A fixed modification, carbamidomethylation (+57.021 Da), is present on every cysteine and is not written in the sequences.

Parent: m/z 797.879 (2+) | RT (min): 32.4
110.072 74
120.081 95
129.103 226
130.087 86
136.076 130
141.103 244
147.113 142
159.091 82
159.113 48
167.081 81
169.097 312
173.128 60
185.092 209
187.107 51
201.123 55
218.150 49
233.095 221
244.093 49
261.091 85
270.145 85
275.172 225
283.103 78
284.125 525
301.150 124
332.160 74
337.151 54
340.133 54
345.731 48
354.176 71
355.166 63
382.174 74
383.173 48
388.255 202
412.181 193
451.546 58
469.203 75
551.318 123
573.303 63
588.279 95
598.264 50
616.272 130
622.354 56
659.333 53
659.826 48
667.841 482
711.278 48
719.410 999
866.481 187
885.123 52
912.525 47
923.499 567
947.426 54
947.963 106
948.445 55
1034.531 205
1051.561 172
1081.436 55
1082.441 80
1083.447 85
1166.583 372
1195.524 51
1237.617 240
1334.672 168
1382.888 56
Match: EMPADQGFPAYLGAK
Estimated confidence: 99%
Mods: none | Formula: C72H107N17O22S | Monoisotopic mass: 1593.7497 Da | Intensity explained: 76% | Protein match: V-type proton ATPase catalytic subunit A (VMA1, P17255) | Protein positions: 828-842 | Organism: Saccharomyces cerevisiae | Neutral mass: 1593.743 Da | Cleavage: one end was not made by the enzyme | Residues the ladder does not order: E1-M2
Explained peaks: {"147.113": "y1", "218.150": "y2", "275.172": "y3", "388.255": "y4", "551.318": "y5", "622.354": "y6", "719.410": "y7", "866.481": "y8", "923.499": "y9", "1051.561": "y10", "1166.583": "y11", "1237.617": "y12", "1334.672": "y13", "667.841": "y13^2+", "261.091": "b2", "129.103": "y1-H2O", "130.087": "y1-NH3", "201.123": "y2-NH3", "1034.531": "y10-NH3", "659.333": "y13-NH3^2+", "340.133": "b3-H2O", "711.278": "b7-H2O", "233.095": "a2", "141.103": "internal PA-CO", "169.097": "internal PA", "244.093": "internal DQ", "284.125": "internal PAD", "332.160": "internal PAY", "412.181": "internal PADQ", "469.203": "internal PADQG", "573.303": "internal PAYLGA", "616.272": "internal PADQGF", "120.081": "immonium F", "136.076": "immonium Y"}

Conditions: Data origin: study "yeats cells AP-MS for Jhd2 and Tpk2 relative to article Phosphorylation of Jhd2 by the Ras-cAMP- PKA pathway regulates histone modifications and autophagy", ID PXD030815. The sample derives from Saccharomyces cerevisiae. Protease for the digest: trypsin. Acquisition details: instrument Q Exactive HF, fragmentation HCD.